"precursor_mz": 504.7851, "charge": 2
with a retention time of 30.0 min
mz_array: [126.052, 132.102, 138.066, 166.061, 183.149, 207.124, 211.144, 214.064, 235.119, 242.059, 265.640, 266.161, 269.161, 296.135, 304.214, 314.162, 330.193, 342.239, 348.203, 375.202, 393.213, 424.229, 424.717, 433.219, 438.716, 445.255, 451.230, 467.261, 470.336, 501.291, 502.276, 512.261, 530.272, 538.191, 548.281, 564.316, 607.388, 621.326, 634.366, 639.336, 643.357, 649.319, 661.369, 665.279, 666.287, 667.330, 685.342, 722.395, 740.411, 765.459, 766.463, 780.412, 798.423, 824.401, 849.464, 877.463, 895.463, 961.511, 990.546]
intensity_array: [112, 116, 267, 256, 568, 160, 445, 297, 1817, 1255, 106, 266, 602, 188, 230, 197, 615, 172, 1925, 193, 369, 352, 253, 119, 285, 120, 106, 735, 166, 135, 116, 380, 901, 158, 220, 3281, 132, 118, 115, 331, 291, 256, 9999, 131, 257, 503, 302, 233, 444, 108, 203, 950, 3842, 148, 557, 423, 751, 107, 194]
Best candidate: LPHPPPTHL - very strong, 99%
PTMs: none
Chemical formula: C48H73N13O11
Monoisotopic mass: 1007.5553 Da
Precursor error: +0.4 ppm
Intensity explained: 74%
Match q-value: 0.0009
Order not fixed by the main ion series: L1-P2, P6-T7
Interpreted peaks: y1 = 132.102; a2 = 183.149; internal PH-28 = 207.124; b2 = 211.144; internal PH = 235.119; y2 = 269.161; b3-18 = 330.193; b3 = 348.203; internal PPPT = 393.213; internal PPTH = 433.219; b4 = 445.255; y4 = 467.261; internal PPPTH = 530.272; y5 = 564.316; y6-18 = 643.357; y6 = 661.369; b7-18 = 722.395; b7 = 740.411; y7-18 = 780.412; y7 = 798.423; b8 = 877.463

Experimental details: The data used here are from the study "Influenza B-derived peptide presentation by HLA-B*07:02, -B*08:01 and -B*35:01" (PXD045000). Sample: Homo sapiens. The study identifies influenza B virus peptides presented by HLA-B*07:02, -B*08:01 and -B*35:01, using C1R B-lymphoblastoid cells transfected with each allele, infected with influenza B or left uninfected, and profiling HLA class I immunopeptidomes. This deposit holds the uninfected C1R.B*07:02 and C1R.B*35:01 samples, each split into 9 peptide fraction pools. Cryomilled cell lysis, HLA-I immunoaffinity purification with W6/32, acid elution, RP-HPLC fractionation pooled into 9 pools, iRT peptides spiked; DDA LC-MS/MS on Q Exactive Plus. Sample preparation did not include digestion with a protease.